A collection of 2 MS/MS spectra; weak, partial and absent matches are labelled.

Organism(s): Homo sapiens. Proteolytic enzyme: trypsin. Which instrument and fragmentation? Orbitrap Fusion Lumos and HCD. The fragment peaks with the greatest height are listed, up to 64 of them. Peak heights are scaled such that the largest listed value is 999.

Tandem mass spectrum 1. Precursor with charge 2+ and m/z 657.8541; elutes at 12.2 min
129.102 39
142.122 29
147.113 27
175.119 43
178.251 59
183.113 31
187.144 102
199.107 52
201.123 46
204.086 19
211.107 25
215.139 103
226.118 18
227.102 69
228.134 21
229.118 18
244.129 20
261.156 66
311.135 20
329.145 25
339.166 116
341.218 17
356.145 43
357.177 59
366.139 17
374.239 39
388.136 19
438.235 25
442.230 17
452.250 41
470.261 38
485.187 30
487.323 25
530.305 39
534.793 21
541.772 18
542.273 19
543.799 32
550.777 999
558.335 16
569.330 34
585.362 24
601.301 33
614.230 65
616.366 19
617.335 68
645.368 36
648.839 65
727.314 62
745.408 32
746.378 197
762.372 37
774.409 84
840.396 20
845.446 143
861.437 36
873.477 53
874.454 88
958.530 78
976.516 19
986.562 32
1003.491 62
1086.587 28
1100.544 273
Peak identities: y1 (175.119); a2 (201.123); b2-H2O (211.107); b2 (229.118); b3-H2O (339.166); b3 (357.177); y9-H2O^2 (534.793); y9^2 (543.799); y8 (958.530); y9 (1086.587)
Assignment: IDQNVEE[Methyl]LKGR
Estimated probability: 0.30
Other possibilities: IDQNVE[Methyl]ELKGR, probability 0.05; none of these, probability 0.65
Too few site-determining ions to place the modification firmly.

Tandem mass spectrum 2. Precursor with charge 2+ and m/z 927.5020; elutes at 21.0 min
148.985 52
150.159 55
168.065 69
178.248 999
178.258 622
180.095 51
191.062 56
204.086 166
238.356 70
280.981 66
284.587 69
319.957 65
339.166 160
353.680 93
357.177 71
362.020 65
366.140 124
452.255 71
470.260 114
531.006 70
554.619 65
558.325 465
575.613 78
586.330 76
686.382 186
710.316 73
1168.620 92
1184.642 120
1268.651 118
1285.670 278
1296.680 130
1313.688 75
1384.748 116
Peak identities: y5 (558.325); y6 (686.382); b12 (1168.620); b13 (1296.680)
Assignment: AGEGLLAVQITDQEGKPK
Estimated probability: 0.45
Other possibilities: none of these, probability 0.55